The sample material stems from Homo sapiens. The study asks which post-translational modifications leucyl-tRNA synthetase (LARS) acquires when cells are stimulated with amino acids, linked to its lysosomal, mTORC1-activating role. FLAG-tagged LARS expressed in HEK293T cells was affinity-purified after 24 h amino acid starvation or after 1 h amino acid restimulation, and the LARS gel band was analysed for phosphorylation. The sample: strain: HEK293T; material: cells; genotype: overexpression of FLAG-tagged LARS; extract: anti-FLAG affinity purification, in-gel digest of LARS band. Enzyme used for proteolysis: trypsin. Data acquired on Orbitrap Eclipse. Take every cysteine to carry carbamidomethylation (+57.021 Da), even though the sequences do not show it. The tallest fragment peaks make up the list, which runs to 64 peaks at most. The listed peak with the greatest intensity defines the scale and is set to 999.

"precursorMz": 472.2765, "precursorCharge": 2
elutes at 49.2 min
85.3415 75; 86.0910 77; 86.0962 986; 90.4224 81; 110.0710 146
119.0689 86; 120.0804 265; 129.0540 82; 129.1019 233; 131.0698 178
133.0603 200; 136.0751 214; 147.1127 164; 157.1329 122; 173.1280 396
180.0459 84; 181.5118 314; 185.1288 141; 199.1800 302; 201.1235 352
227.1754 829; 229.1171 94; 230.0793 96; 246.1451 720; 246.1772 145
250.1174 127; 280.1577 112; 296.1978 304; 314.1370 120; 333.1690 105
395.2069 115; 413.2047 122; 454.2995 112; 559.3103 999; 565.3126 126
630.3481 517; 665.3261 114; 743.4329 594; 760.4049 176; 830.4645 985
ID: ISLAPTDVK
How sure: 0.99
Modified residues: none
Chemical formula: C42H74N10O14
Precursor mass error: -0.2 ppm
Explained intensity: 57%
Backbone bonds with an ion: 6 of 8
Protein: Ataxin-2-like protein (ATXN2L, Q8WWM7)
Residues: 499-507
Species: Homo sapiens
Assigned peaks:
immonium L/I: 86.0962
y1-H2O: 129.1019
y1: 147.1127
internal LA-CO: 157.1329
a2: 173.1280
internal LA: 185.1288
b2: 201.1235
y2: 246.1772
y5^2: 280.1577
b3-H2O: 296.1978
internal PTD: 314.1370
internal PTDV: 413.2047
y5: 559.3103
y6: 630.3481
y7: 743.4329
y8: 830.4645